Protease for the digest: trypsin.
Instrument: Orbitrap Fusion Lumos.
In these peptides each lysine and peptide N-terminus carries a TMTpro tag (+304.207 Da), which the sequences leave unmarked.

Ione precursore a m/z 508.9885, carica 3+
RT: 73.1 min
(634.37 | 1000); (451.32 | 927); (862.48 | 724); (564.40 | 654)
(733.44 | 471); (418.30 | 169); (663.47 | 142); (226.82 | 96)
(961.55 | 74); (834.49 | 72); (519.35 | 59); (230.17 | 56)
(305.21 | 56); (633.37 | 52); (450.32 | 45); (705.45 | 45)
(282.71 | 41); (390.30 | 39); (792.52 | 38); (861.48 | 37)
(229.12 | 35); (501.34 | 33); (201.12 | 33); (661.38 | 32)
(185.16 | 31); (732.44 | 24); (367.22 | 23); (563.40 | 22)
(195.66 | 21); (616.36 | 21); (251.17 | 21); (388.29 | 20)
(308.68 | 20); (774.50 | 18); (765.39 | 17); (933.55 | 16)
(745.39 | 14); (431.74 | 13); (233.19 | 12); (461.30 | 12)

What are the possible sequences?
ITDVEVLK
Probability correct: 0.99

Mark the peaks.
451.32 -> y1 +K, 564.40 -> y2 +L, 282.71 -> y2^2, 663.47 -> y3 +V, 792.52 -> y4 +E, 418.30 -> b1 +I, 519.35 -> b2 +T, 634.37 -> b3 +D, 733.44 -> b4 +V, 862.48 -> b5 +E, 961.55 -> b6 +V, 774.50 -> y4-18, 501.34 -> b2-18, 616.36 -> b3-18, 390.30 -> a1, 705.45 -> a4, 834.49 -> a5, 933.55 -> a6, 201.12 -> int VE-28, 229.12 -> int VE, 305.21 -> tag ion

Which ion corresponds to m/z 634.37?
That's b3 at m/z 634.37, in other words the first 3 residues (ITD), charge 1+.